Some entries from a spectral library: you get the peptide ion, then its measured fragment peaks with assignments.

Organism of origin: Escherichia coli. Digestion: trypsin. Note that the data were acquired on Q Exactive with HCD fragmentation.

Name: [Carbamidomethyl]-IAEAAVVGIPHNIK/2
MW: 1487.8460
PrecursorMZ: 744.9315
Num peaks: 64
110.0711 6 immonium H
129.1016 6 y(1)-H2O
136.0755 4
143.1176 100 a(1)
147.1126 5 y(1)
157.1333 3
169.0969 3
169.1330 3
172.0716 8
173.0557 4
175.1186 5
197.1284 4
201.0868 3 int AE
214.1544 48 a(2)
228.1334 3 int NI
235.1185 14 int PH
242.1493 41 b(2)
243.1086 11
252.1092 2 int HN
272.1227 6 int AEA
288.0818 9
299.1708 3
310.1768 4
326.1713 3
349.1609 13 int PHN
357.2115 3 y(3)-NH3
371.1913 32 b(3)
374.2391 12 y(3)
376.1929 3
393.1875 5
397.2075 4
434.2497 3
442.2283 40 b(4)
462.2445 14 int IPHN
468.2450 3
478.2656 13
480.2632 3
489.2747 3
511.2976 6 y(4)
513.2657 31 b(5)
560.3150 4
590.3428 5
591.3244 6 y(5)-NH3
608.3500 68 y(5)
612.3359 6 b(6)
618.3322 3
632.3476 3
663.3448 4
688.3704 3
721.4315 3 y(6)
759.4109 5
762.4096 3
778.4545 13 y(7)
877.5239 16 y(8)
887.4681 4
976.5911 9 y(9)
1016.5095 4
1017.5144 5
1047.6278 6 y(10)
1087.5541 3
1088.5582 4
1118.6638 7 y(11)
1247.7104 8 y(12)
1318.7455 4 y(13)
Assignment confidence: 0.90

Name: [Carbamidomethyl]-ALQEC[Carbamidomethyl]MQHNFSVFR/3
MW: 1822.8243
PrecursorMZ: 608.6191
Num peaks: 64
129.0662 7 b(1)
129.1022 41
130.0862 21
133.0431 6 immonium C(cam)
136.0756 35
141.1018 8
143.1179 34
147.1127 29
155.1178 13
157.1338 7
158.0920 6 y(1)-NH3
159.0910 7
167.0929 18
169.0968 6
169.1336 20
171.1127 40
173.1284 40
175.1189 29 y(1)
183.1129 6
183.1487 5
185.1283 6
195.0870 6
197.1280 10
201.1234 13
204.1342 8
212.1024 8
212.1386 7
213.1227 6
214.1547 56 a(2)
226.1187 7
239.1135 6
240.1340 39
242.1495 13 b(2)
251.1019 6
251.1501 8
258.1443 37
260.1964 10
286.1382 8
322.1861 6 y(2)
325.2228 17
343.2342 9
347.2288 14
401.1117 12
418.2641 7
475.2881 17
508.2900 10 y(4)
588.2664 8
588.3727 21
655.3602 11 y(5)
703.4073 10
769.3990 21 y(6)
782.8441 6 y(12)-H2O++
783.3375 15 y(12)-NH3++
790.4311 20
813.4897 7
817.3634 9
829.4404 7
847.4515 100
906.4597 19 y(7)
960.5351 12
1017.4825 6 y(8)-NH3
1034.5159 9 y(8)
1047.5729 10
1104.5905 17
Assignment confidence: 0.85